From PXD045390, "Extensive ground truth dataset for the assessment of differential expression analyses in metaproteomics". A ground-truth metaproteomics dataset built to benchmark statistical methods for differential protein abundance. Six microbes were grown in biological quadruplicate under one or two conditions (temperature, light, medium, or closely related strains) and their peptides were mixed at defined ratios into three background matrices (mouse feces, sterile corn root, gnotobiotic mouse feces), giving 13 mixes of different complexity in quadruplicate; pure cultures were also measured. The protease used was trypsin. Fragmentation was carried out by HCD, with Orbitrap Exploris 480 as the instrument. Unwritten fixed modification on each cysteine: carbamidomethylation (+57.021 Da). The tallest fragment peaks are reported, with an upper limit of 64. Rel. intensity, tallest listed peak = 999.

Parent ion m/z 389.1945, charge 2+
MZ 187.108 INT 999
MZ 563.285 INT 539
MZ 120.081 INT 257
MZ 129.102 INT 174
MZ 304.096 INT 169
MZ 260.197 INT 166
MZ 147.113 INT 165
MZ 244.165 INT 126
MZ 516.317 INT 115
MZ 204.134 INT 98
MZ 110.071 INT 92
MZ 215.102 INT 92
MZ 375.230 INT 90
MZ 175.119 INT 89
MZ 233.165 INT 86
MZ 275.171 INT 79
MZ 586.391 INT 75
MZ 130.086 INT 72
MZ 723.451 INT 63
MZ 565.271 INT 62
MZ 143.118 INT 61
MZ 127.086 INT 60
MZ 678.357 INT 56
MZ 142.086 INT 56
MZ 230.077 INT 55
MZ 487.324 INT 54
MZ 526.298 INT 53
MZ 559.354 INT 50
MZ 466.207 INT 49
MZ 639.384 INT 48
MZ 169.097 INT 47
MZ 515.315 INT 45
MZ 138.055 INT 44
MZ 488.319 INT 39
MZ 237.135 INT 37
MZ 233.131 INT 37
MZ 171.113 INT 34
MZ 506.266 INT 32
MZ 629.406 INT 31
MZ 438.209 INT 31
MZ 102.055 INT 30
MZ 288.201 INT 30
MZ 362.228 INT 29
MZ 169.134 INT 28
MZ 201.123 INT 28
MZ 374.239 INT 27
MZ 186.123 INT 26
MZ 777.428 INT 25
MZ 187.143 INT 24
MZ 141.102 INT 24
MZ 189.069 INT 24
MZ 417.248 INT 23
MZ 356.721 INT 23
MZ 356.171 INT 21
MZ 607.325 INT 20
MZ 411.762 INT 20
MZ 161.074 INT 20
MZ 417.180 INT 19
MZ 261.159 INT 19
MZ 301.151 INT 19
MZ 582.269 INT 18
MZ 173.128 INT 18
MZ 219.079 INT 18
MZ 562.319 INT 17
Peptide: DVGMDLK, probability 0.99
Modified residues: none
Elemental formula: C32H56N8O12S
Calculated monoisotopic mass: 776.3738 Da
Mass error: +0.8 ppm
Intensity explained: 49%
Cleavages seen: 4 of 6
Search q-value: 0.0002
Residues whose order the peaks leave open: D1-V2, M4-D5
Matched peaks: {"129.102": "y1-H2O", "130.086": "y1-NH3", "147.113": "y1", "161.074": "internal-GM-CO", "187.108": "a2", "189.069": "internal-GM", "215.102": "b2", "260.197": "y2", "304.096": "internal-GMD", "417.180": "internal-GMDL", "506.266": "y4", "563.285": "y5"}
Probable second peptide in the scan: IGGDVHVLVAGK (3+), giving b2 171.113, y2 204.134, y3 275.171, y4 374.239, y5 487.324, y6 586.391, b7 678.357, y7 723.451